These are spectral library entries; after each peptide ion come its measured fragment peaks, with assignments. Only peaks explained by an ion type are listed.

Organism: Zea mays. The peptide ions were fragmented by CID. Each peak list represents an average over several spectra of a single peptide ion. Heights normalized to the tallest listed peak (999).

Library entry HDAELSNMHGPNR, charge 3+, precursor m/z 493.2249
290.647 180 [y_5++]
386.208 107 [y_3+]
429.186 134 [internal DAEL]
443.229 999 [y_4+]
453.163 437 [b_4+]
580.287 849 [y_5+]
581.284 373 [y_5+ 13C]
635.265 265 [b_6-H2O+]
653.275 123 [b_6+]
670.795 347 [y_12++]
749.311 249 [b_7-H2O+]
767.324 312 [b_7+]
768.316 225 [b_7+ 13C]
825.362 203 [y_7+]
898.357 342 [b_8+]
912.390 385 [y_8+]
P(correct): 99%

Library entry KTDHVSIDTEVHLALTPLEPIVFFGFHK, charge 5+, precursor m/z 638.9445
284.168 186 [y_2+]
439.249 210 [internal EPIV]
453.264 300 [internal LEPI]
482.224 49 [b_4+]
488.258 269 [y_4+]
581.298 219 [b_5+]
619.987 194 [b_17+++]
681.823 177 [b_12++]
682.322 243 [b_12++ 13C]
738.368 999 [b_13++]
773.889 427 [b_14++]
774.388 570 [b_14++ 13C]
830.431 295 [b_15++]
830.920 187 [b_15++ 13C]
871.942 625 [b_16-H2O++]
880.957 560 [b_16++]
896.435 186 [b_8+]
977.496 162 [y_8-NH3+]
986.011 242 [b_18++]
994.533 280 [y_8+]
1126.527 58 [b_10+]
P(correct): 99%

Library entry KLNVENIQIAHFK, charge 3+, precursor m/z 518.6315
427.300 122 [a_4+]
431.232 277 [y_3+]
450.244 89 [internal QIAH]
455.292 304 [b_4+]
502.268 599 [y_4+]
556.332 80 [a_5+]
567.304 51 [b_5-NH3+]
584.328 280 [b_5+]
615.351 698 [y_5+]
680.363 103 [b_6-H2O+]
681.347 463 [b_6-NH3+]
698.371 999 [b_6+]
726.383 604 [y_6-NH3+]
743.411 671 [y_6+]
856.500 85 [y_7+]
939.520 86 [b_8+]
953.511 74 [y_8-NH3+]
1099.592 82 [y_9+]
P(correct): 99%

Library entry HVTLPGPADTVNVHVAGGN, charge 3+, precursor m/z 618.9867
351.693 278 [b_7++]
451.259 603 [b_4+]
486.247 276 [b_10-H2O++]
495.256 171 [b_10++]
605.331 999 [b_6+]
612.984 191 [prec-H2O+++]
613.308 193 [prec-NH3+++]
616.799 101 [y_13-H2O++]
653.330 91 [y_7+]
654.324 123 [y_14++]
767.369 530 [y_8+]
773.420 199 [b_8+]
866.439 290 [y_9+]
888.444 175 [b_9+]
989.493 160 [b_10+]
1082.510 418 [y_11+]
1153.553 183 [y_12+]
P(correct): 99%